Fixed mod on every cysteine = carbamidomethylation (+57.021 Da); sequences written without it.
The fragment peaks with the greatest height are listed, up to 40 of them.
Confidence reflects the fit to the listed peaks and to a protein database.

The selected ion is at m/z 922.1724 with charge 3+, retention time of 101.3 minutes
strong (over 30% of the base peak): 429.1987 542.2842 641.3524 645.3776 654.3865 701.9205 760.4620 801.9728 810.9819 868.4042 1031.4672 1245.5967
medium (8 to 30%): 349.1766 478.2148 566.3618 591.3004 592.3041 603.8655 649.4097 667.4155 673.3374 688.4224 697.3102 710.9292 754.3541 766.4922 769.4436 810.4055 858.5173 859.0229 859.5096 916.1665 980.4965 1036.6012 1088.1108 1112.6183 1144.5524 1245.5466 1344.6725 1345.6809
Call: DAELLVKPGIVATLVTLYNYLEDSK
Match probability: 99%
Modifications: none; Monoisotopic mass: 2763.4946 Da; Precursor error: +0.3 ppm; Intensity explained: 82%; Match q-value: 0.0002; Stretches of unproven order: D1-L4, P8-I10, V11-A12, D23-K25
Explained peaks: {"y8+": 1031.47, "b14-H2O++": 701.92, "b13-H2O++": 645.38, "b6+": 641.35, "y7+": 868.40, "b13++": 654.39, "y10+": 1245.60, "b16-H2O++": 801.97, "b16++": 810.98, "b15++": 760.46, "b5+": 542.28, "b4+": 429.20, "y9+": 1144.55, "b14++": 710.93, "y6+": 754.35, "b17-NH3++": 859.02, "y4+": 478.21, "y11+ iso1": 1345.68, "y3+": 349.18, "b10+": 1036.60, "y11+": 1344.67, "b17-H2O++": 858.52, "b12++": 603.87, "y5+": 591.30, "p-H2O+++": 916.17, "b7+": 769.44}

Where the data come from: Taxonomy: Adineta vaga. Digest: trypsin. Spectra were acquired on timsTOF Pro.